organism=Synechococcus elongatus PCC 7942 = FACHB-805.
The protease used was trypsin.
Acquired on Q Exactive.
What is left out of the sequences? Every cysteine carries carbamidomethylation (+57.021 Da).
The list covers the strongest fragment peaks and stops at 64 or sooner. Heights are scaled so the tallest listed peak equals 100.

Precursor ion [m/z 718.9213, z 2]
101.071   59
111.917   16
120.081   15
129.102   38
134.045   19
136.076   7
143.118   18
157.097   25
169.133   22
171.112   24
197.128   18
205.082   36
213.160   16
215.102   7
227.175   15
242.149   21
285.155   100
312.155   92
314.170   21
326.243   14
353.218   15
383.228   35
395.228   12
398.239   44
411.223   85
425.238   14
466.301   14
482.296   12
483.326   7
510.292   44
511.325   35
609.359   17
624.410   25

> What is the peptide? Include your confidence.
- GVQLLLPVDVVVAD (confidence 99%)

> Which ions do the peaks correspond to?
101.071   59 [immonium Q]
111.917   16 [none]
120.081   15 [none]
129.102   38 [a2+]
134.045   19 [y1+]
136.076   7 [none]
143.118   18 [none]
157.097   25 [b2+]
169.133   22 [none]
171.112   24 [none]
197.128   18 [none]
205.082   36 [y2+]
213.160   16 [none]
215.102   7 [none]
227.175   15 [none]
242.149   21 [none]
285.155   100 [b3+]
312.155   92 [int(PVD)]
314.170   21 [int(VDV)]
326.243   14 [none]
353.218   15 [none]
383.228   35 [none]
395.228   12 [none]
398.239   44 [b4+]
411.223   85 [int(PVDV)]
425.238   14 [int(LPVD)]
466.301   14 [none]
482.296   12 [none]
483.326   7 [a5+]
510.292   44 [int(PVDVV)]
511.325   35 [b5+]
609.359   17 [int(PVDVVV)]
624.410   25 [b6+]

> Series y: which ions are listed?
y1 and y2.

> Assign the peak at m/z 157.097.
m/z 157.097 is assigned as b2+, that is, the first 2 residues (GV), charge 1+.